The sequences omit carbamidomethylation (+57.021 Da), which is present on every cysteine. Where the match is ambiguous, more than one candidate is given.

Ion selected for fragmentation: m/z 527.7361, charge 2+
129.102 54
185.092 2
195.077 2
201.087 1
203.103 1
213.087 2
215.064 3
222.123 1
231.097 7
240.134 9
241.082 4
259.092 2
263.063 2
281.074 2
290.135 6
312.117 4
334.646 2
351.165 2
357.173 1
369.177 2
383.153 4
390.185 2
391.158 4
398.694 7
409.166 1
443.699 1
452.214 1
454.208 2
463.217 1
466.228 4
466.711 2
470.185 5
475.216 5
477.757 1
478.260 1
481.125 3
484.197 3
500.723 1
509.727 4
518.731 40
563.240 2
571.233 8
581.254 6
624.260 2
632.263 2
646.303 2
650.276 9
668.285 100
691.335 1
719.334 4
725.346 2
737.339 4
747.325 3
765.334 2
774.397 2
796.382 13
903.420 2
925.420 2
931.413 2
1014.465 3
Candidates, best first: unidentified
Precursor neutral mass: 1053.458 Da

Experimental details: Sample species: Homo sapiens. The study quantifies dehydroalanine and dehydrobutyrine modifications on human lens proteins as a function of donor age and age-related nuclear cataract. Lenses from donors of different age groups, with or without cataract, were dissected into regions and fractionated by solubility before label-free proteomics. Sample details: material: lens fiber cells; extract: urea-insoluble fraction. The peptides result from digestion with trypsin. Acquisition details: instrument Q Exactive, fragmentation HCD.